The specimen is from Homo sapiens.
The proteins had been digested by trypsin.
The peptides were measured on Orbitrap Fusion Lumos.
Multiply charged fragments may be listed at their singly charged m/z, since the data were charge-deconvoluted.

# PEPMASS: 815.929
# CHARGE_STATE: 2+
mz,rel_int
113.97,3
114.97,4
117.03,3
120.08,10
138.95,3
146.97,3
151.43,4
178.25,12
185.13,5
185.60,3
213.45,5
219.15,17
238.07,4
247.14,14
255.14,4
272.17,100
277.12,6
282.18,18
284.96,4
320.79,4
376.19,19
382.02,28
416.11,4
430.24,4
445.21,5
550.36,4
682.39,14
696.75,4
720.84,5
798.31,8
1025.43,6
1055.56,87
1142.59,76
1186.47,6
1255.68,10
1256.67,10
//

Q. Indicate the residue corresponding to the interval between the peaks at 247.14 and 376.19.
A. Peak-to-peak difference 129.05; matches glutamate (E), residue mass 129.04.

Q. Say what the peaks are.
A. 120.08 Imm-F, 185.13 y(1), 219.15 a(2), 247.14 b(2), 277.12 int. FE, 376.19 b(3), 682.39 y(5), 1055.56 y(8), 1142.59 y(9), 1255.68 y(10)

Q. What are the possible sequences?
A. VFEISPFEPWITR[Label:13C(6)15N(4)] (99%)

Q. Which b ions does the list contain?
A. b2 and b3.

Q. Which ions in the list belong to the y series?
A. y1, y5, y8, y9 and y10.